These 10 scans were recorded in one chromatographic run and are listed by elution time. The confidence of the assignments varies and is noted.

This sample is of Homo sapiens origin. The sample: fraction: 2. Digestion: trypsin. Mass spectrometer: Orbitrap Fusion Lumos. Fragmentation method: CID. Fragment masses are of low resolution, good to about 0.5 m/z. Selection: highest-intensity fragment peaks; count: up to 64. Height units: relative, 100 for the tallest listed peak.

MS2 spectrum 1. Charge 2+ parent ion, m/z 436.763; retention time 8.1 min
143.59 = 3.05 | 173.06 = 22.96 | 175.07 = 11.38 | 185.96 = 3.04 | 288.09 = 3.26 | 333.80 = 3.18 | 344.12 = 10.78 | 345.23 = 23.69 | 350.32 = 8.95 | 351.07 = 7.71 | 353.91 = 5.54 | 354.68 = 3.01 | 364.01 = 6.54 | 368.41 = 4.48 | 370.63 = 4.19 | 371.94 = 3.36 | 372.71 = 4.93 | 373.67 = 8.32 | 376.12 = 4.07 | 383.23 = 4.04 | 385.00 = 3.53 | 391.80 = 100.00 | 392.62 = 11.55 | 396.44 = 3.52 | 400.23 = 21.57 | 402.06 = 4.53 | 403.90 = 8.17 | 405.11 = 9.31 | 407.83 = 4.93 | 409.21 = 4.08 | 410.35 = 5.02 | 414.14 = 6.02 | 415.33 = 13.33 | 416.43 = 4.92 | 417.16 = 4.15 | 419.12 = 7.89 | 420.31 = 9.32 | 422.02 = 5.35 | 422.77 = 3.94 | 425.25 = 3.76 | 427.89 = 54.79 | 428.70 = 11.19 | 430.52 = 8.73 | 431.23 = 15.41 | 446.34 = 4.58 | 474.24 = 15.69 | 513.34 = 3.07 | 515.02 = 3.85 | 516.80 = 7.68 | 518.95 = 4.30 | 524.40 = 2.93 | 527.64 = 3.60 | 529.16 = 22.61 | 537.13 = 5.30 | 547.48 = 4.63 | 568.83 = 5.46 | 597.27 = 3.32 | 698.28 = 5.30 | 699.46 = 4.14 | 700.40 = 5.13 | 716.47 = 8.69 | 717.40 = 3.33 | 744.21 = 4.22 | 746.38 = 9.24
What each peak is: no ion series assigned
Call: unknown

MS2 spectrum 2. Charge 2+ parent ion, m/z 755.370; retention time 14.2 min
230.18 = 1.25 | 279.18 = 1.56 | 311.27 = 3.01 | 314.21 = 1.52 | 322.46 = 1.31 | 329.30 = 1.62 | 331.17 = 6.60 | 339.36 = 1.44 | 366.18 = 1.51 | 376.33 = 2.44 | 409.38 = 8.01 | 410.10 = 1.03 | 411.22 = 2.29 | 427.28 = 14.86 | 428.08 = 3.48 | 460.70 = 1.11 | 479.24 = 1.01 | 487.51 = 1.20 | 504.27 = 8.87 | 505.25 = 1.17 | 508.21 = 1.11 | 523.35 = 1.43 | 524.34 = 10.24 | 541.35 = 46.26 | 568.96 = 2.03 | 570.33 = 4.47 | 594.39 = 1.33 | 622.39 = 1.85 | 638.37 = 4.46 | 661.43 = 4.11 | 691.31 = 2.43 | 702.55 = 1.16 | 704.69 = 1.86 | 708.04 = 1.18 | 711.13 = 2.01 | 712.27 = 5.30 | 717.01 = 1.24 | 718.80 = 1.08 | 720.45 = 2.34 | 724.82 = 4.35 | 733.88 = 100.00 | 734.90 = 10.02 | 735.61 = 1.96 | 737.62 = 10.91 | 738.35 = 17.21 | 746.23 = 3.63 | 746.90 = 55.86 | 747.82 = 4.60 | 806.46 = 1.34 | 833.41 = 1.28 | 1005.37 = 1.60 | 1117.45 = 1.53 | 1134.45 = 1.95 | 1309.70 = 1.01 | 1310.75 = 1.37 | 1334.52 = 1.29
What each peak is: y1 376.33, y6²⁺ 504.27, y7²⁺ 568.96
Call: [+229.1629]-GSEEDEEEK[+229.1629] (25%); else other (75%)

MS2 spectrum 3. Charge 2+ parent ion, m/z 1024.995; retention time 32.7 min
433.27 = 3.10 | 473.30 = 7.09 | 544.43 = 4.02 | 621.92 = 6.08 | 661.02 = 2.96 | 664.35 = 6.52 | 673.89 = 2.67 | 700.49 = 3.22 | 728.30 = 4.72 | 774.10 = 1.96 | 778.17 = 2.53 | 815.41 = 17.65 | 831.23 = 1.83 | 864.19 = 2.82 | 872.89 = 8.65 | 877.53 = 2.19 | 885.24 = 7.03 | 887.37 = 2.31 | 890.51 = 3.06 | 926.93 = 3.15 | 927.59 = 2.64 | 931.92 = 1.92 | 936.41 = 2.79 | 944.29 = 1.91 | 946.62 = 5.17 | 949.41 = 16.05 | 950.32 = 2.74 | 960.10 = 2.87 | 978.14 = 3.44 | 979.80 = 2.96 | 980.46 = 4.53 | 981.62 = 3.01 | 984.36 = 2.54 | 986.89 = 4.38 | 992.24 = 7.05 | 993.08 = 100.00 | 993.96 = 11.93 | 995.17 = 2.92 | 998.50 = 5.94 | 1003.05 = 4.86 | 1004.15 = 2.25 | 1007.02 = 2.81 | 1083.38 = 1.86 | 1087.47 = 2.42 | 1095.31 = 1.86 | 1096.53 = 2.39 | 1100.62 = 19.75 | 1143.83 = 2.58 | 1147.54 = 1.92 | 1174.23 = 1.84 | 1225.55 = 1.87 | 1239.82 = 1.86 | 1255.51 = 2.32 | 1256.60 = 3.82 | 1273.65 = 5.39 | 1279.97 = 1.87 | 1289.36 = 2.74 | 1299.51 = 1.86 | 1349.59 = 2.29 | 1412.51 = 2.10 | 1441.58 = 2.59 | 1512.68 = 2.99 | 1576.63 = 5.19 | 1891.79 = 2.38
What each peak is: y2 473.30, y3 544.43, y11²⁺ 815.41, y12²⁺ 872.89, b6 949.41, b6 13C 950.32, y8 1100.62, y10-NH3 1255.51, b12 1576.63
Call: [+42.0106]-M[+15.9949]DDK[+229.1629]GDPSNEEAPK[+229.1629] (85%); else other (15%)
Chemical formula: C79[13C]8H139N19[15N]2O33S | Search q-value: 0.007 | Source protein: Death-inducer obliterator 1 (DIDO1, Q9BTC0)

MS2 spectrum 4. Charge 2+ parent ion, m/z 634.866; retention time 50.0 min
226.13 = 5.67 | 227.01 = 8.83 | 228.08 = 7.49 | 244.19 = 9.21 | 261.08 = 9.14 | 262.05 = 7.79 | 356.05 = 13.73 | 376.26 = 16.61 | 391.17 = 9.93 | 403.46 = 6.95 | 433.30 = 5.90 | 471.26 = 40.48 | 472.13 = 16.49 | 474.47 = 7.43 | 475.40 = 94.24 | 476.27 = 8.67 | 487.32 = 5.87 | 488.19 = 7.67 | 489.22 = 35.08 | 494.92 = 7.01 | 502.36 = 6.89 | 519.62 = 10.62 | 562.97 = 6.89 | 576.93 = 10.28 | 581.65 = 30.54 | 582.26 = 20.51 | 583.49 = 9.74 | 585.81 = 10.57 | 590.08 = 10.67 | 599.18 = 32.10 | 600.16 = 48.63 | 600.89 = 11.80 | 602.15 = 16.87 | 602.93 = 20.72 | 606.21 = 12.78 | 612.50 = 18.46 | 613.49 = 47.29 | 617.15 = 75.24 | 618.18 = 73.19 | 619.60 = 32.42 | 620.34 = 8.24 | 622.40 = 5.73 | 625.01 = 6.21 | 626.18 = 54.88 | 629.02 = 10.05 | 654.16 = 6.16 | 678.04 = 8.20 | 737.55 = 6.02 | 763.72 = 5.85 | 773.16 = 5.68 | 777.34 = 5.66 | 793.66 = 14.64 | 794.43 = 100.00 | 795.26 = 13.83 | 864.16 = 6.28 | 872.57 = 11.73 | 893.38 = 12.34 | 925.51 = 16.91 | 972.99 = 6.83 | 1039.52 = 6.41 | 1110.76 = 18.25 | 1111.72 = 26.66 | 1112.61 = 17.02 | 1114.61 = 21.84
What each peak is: y1 376.26, a2 403.46, y2 475.40, y2 13C 476.27, precursor-H2O²⁺ 626.18, y4 737.55, b5-NH3 777.34, b5 794.43, b5 13C 795.26, b6 893.38, y6 925.51
Call: [+229.1629]-NSTFDVK[+229.1629] (75%); else other (25%)

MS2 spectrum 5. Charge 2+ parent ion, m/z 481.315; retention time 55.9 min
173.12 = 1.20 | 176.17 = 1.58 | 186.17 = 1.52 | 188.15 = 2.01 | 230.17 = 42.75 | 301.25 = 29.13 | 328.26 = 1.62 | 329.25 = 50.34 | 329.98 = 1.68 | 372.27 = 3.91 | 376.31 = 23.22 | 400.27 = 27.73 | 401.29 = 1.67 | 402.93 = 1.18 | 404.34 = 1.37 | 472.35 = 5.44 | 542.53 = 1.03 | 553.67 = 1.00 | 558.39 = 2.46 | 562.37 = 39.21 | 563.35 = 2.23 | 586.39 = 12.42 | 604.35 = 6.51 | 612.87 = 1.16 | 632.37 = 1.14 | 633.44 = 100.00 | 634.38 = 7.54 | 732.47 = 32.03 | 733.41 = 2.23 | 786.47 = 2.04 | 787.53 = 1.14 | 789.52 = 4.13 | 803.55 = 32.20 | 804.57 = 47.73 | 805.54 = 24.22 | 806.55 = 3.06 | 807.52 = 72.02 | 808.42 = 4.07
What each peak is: no ion series assigned
Call: no confident match

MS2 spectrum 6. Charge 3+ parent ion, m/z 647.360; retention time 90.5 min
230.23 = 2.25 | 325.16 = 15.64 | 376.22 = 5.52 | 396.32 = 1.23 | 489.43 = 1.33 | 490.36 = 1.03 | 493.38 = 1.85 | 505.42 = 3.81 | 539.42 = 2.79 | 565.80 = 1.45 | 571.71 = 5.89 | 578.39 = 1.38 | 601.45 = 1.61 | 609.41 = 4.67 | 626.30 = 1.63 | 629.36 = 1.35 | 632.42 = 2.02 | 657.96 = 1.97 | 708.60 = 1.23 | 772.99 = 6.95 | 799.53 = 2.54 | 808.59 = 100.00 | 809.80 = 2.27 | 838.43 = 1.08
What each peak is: no ion series assigned
Call: unidentified

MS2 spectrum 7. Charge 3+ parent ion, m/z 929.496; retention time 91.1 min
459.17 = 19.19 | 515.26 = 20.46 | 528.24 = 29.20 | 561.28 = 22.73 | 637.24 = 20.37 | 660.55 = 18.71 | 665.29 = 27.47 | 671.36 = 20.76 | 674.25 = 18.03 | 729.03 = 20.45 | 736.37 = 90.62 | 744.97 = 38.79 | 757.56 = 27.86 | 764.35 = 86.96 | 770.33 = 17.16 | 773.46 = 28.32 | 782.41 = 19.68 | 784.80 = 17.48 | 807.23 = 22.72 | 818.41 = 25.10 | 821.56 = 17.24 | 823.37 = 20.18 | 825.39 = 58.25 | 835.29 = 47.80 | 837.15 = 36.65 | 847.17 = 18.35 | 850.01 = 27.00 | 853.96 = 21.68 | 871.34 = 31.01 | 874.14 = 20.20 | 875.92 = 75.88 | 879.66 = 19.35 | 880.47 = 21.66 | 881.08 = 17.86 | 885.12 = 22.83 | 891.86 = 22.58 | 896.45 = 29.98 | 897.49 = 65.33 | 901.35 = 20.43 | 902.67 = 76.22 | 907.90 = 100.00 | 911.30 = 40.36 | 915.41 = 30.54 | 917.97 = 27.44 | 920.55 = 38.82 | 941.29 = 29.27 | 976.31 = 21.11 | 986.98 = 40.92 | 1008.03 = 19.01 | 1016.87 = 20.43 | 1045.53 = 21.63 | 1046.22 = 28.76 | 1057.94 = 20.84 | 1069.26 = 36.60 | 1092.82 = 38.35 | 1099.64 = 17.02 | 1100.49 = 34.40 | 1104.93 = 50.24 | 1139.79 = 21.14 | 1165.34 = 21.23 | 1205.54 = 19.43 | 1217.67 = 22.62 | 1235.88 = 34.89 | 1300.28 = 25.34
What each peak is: no ion series assigned
Call: unknown

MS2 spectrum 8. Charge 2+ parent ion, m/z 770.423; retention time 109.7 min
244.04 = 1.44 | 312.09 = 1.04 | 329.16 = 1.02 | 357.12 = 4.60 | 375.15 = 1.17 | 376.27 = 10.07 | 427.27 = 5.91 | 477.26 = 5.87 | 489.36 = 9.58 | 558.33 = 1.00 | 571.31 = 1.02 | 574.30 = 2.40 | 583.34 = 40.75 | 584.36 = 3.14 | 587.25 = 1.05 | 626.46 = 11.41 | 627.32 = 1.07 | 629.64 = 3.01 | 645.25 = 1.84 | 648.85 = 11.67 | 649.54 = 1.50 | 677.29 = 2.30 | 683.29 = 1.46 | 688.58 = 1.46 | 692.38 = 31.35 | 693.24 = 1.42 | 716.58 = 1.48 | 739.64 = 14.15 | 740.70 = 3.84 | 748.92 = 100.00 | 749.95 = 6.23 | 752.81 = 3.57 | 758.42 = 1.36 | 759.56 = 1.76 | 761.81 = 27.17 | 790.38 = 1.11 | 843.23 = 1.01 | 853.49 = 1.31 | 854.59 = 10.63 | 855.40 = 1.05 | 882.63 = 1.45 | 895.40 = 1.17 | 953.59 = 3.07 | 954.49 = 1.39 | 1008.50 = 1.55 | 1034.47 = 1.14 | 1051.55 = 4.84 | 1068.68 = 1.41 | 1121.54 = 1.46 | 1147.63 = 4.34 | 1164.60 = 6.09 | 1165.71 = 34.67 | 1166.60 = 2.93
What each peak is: no ion series assigned
Call: not identified

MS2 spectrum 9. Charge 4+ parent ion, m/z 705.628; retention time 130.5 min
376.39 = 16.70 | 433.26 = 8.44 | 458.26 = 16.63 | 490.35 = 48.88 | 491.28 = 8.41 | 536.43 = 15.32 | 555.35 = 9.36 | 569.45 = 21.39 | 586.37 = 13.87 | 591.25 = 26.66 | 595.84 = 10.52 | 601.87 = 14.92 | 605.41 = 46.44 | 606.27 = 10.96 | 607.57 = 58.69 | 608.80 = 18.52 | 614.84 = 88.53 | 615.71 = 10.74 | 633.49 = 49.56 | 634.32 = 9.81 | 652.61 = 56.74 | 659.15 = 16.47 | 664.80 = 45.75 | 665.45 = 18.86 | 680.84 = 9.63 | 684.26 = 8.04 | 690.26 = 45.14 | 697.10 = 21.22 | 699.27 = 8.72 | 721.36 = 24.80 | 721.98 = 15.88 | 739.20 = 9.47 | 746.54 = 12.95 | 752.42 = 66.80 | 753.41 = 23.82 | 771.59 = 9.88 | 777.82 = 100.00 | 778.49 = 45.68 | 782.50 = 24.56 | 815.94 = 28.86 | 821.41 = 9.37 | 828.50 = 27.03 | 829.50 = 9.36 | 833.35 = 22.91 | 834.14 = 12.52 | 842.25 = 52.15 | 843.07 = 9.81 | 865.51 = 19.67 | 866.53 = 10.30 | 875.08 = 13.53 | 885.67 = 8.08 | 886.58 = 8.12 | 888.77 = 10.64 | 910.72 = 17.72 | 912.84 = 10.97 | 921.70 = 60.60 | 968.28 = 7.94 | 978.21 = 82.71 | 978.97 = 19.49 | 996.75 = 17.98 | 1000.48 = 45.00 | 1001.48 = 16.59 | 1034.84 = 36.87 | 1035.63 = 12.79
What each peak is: no ion series assigned
Call: no confident match

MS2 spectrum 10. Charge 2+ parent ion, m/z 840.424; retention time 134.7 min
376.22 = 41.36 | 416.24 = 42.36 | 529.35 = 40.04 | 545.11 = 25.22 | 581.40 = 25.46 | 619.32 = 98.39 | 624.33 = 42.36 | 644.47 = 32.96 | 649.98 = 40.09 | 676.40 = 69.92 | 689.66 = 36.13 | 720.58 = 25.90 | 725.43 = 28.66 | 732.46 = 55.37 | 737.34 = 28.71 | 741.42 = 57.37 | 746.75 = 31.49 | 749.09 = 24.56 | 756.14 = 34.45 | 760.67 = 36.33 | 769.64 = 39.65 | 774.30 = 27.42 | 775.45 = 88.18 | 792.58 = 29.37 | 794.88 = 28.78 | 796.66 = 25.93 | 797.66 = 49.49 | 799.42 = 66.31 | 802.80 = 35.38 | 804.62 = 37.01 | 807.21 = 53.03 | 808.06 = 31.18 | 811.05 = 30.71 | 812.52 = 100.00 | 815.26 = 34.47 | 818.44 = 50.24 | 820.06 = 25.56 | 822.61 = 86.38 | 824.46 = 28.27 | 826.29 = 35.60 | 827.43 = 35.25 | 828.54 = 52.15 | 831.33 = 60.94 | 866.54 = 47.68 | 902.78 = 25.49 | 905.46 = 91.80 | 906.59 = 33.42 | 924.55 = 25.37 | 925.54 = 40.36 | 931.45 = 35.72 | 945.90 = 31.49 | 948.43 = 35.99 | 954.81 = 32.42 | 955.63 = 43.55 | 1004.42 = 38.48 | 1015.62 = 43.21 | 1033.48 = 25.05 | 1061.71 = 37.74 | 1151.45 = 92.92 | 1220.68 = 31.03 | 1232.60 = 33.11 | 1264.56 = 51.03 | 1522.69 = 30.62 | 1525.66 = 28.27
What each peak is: no ion series assigned
Call: unassigned